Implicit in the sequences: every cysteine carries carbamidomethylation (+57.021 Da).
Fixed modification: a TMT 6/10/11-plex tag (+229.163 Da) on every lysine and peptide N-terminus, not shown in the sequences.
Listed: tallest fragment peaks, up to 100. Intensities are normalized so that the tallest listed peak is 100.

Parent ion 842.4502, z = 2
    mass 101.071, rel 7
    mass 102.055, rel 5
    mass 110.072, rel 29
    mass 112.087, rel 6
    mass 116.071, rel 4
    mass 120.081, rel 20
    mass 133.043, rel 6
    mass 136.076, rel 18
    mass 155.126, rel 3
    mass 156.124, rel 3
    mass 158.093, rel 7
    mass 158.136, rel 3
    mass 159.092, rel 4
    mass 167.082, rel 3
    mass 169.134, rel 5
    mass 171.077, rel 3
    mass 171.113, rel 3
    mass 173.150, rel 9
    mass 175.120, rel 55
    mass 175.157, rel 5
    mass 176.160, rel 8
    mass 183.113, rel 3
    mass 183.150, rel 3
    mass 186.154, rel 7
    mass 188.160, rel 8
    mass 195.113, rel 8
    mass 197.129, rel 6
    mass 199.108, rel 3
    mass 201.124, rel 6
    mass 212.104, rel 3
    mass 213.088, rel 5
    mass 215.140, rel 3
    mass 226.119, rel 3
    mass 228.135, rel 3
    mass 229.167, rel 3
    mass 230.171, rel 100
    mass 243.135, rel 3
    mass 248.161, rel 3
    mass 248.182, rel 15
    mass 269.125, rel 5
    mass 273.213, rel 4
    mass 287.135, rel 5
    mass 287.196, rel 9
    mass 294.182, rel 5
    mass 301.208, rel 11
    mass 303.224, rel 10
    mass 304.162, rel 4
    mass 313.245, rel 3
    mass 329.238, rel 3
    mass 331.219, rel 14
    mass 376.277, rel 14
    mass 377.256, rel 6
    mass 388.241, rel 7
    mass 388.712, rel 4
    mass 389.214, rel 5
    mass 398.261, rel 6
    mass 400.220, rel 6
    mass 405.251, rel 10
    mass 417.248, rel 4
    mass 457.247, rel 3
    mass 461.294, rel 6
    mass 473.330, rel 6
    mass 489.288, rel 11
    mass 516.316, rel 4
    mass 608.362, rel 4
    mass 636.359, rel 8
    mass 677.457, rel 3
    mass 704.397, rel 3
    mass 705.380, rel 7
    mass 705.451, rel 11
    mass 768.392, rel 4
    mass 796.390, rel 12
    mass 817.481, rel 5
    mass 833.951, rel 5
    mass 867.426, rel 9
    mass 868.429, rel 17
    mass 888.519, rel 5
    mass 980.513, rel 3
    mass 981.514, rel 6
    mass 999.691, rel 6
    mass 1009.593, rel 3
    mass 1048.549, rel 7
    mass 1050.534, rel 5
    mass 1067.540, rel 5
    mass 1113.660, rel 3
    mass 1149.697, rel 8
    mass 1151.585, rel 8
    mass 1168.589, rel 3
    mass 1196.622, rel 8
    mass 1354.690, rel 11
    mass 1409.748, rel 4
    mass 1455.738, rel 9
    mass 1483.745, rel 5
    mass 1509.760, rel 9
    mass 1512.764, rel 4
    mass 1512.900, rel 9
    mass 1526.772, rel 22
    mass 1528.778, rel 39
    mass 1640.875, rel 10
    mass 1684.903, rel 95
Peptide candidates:
#1 TGTFCALSTVLER | firm, 99%
Modified residues: only the fixed ones | Molecular formula: C70[13C]4H123N18[15N]O23S | Precursor error: -0.4 ppm | Matched intensity: 36% | Bond coverage: 12 of 12 | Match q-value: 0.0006 | Protein's organism: Homo sapiens | Observed mass: 1682.886 Da
Assigned peaks:
ion	m/z
y1	175.120
y2	304.162
y3	417.248
y4	516.316
y6	704.397
y7	817.481
y8	888.519
y9	1048.549
b1	331.219
b2	388.241
b3	489.288
b4	636.359
b5	796.390
b6	867.426
b7	980.513
b8	1067.540
b9	1168.589
y1-NH3	158.093
y2-NH3	287.135
y3-NH3	400.220
a1	303.224
a3	461.294
a4	608.362
a5	768.392
immonium E	102.055
immonium R-NH3	112.087
immonium F	120.081
immonium C(cam)	133.043
whole tag	230.171

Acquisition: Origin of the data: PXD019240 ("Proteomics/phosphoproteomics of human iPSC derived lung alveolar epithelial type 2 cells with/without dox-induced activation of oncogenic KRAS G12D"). Organism: Homo sapiens. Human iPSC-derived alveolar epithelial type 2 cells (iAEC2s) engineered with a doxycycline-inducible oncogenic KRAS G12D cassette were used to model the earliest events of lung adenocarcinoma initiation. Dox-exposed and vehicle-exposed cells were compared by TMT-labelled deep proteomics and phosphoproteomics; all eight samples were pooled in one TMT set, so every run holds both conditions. Conditions of this sample: strain: iPSC line with NKX2-1 GFP and SFTPC tdTomato reporters; material: iPSC-derived alveolar epithelial type 2 cells; genotype: doxycycline-inducible KRAS G12D in AAVS1; extract: whole proteome; tmt mix: doxycycline vs vehicle. Proteolytic enzyme: trypsin. Acquired on Q Exactive HF-X. Where isotope peaks gave a fragment's charge, it was converted to its singly charged m/z.